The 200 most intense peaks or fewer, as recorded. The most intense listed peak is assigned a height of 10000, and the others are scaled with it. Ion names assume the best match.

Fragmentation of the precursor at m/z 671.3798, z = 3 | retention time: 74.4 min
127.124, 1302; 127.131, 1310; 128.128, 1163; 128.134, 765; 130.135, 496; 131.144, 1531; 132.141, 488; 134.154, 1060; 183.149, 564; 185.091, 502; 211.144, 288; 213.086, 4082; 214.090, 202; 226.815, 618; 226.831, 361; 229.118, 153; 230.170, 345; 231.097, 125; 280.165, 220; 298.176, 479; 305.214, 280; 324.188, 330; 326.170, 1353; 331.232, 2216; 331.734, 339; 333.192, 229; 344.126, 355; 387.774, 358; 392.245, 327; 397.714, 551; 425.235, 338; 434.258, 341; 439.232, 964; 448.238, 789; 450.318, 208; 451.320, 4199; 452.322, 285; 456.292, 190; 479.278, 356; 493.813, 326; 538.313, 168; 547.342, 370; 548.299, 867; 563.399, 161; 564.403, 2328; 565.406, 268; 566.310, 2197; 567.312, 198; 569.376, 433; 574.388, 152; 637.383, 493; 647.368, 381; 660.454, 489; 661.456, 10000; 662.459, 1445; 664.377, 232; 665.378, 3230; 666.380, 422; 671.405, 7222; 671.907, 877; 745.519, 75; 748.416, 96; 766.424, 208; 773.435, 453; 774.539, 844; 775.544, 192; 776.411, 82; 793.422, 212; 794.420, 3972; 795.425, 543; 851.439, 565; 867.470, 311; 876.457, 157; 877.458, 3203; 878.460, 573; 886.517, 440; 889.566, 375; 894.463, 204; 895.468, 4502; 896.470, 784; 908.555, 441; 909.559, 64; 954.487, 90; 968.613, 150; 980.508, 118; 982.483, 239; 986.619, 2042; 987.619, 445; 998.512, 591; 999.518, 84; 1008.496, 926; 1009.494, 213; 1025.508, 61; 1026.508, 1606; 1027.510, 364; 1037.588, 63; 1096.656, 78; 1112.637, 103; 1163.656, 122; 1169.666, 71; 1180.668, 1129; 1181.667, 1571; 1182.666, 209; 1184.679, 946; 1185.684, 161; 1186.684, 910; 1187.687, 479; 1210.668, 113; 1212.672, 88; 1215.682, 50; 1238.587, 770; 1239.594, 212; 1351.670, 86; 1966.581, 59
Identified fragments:
127.12: reporter ion
127.13: reporter ion
128.13: reporter ion
128.13: reporter ion
130.14: reporter ion
131.14: reporter ion
132.14: reporter ion
134.15: reporter ion
183.15: internal LP-CO
185.09: internal PD-CO
211.14: internal LP
213.09: internal PD
214.09: internal PD 13C
229.12: internal VE
231.10: internal ET
305.21: whole tag
326.17: internal PDL
331.23: y3^2
331.73: y3^2 13C
344.13: internal MPD
387.77: y4^2
392.25: b1
451.32: y1
452.32: y1 13C
479.28: b2
493.81: y6^2
538.31: a3
548.30: b3-H2O
564.40: y2
565.41: y2 13C
566.31: b3
567.31: b3 13C
637.38: a4
647.37: b4-H2O
661.46: y3
662.46: y3 13C
665.38: b4
666.38: b4 13C
766.42: a5
774.54: y4
775.54: y4 13C
776.41: b5-H2O
794.42: b5
795.43: b5 13C
867.47: a6
877.46: b6-H2O
878.46: b6-H2O 13C
889.57: y5
895.47: b6
896.47: b6 13C
968.61: y6-H2O
986.62: y6
987.62: y6 13C
998.51: a7
999.52: a7 13C
1008.50: b7-H2O
1009.49: b7-H2O 13C
1026.51: b7
1027.51: b7 13C
1238.59: b9
1239.59: b9 13C
1351.67: b10
Candidate: [+304.2071]-SSSVETMPDLPLK[+304.2071] 0.99
Share of listed intensity explained: 73%; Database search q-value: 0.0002; Measured neutral mass: 2011.118 Da; Order not shown by the fragments: none
Likely also present: [+304.2071]-ELPELPIAR (2+), giving y4 456.29, b2 547.34, y5 569.38, b4 773.44, b5 886.52, y8 908.56, b7 1096.66

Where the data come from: Cleavage enzyme: trypsin. Recorded on Orbitrap Fusion Lumos.